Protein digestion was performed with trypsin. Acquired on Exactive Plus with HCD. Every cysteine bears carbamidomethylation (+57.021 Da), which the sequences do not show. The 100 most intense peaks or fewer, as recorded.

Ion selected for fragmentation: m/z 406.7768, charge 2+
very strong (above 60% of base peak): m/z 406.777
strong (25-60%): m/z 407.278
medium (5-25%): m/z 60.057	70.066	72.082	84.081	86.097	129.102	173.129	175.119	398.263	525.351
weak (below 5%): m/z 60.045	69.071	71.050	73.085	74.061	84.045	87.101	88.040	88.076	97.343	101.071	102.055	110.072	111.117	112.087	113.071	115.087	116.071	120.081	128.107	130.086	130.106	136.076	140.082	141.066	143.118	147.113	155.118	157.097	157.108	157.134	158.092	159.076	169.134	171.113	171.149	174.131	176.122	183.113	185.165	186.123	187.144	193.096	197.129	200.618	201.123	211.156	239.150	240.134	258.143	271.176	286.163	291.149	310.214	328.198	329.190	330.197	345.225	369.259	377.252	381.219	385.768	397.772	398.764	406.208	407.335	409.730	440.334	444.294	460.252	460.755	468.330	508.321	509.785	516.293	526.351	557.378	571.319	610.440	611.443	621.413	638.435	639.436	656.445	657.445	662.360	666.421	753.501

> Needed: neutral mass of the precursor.
811.539 Da = 2 × (m/z − 1.00728).

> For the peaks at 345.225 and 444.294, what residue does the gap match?
The distance between the peaks is 99.069, which fits the residue mass of valine (V), 99.068.

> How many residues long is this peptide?
7 residues.

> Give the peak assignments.
y1+ (175.119), y3+ (345.225), y4+ (444.294), y5+ (557.378), y6+ (656.445), b3+ (369.259), b4+ (468.330), b5+ (525.351), b6+ (638.435), y1-H2O+ (157.108), y1-NH3+ (158.092), y2-NH3+ (271.176), y3-NH3+ (328.198), b2-NH3+ (239.150), b5-NH3+ (508.321), b6-NH3+ (621.413), a4+ (440.334), a6+ (610.440), precursor-H2O++ (397.772), precursor-NH3++ (398.263), precursor++ (406.777), VG-CO internal (129.102), GI-CO internal (143.118), VG internal (157.097), GI internal (171.113), imm. V (72.082), imm. L/I (86.097), imm. R-NH3 (112.087), imm. V M+1 (73.085), imm. L/I M+1 (87.101), VG-CO internal M+1 (130.106), y1+ M+1 (176.122), precursor-NH3++ M+1 (398.764), precursor++ M+1 (407.278), b5+ M+1 (526.351), a6+ M+1 (611.443), b6+ M+1 (639.436), y6+ M+1 (657.445)

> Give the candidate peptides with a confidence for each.
1) RVLVGIR (confidence 99%)

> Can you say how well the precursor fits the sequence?
We calculate m/z 406.7769, so the error is -0.2 ppm.